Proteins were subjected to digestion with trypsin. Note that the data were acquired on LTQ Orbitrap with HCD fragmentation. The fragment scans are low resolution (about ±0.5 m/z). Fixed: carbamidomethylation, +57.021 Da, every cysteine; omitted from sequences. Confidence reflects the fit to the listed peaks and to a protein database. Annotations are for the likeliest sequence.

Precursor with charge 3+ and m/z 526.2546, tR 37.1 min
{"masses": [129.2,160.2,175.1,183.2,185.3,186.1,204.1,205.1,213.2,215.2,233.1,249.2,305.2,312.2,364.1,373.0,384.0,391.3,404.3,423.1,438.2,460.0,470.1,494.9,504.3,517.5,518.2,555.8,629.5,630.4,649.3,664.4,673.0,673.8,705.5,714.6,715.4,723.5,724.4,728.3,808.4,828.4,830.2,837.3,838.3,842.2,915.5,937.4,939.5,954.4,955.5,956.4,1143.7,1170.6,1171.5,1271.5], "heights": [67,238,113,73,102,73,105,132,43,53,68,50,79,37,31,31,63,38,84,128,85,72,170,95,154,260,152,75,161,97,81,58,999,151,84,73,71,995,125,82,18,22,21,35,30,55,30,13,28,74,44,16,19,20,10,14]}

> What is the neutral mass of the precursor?
M = (m/z − 1.00728) × 3 = 1575.742 Da.

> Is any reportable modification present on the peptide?
The answer is no.

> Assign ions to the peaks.
y1 175.1
y2 312.2
y6++ 373.0
y8 954.4
y9++ 555.8
y10++ 629.5
y11++ 673.0
y12++ 723.5
b2 233.1
y12-H2O++ 714.6
b2-H2O 215.2
a2 205.1
y8 13C 955.5

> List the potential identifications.
MTSFRPISCANHR, probability 0.99

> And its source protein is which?
Beta-crystallin A4 (cryba4, Q52JI7), residues 91 to 103.

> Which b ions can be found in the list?
b2.

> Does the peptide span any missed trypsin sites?
No missed cleavages.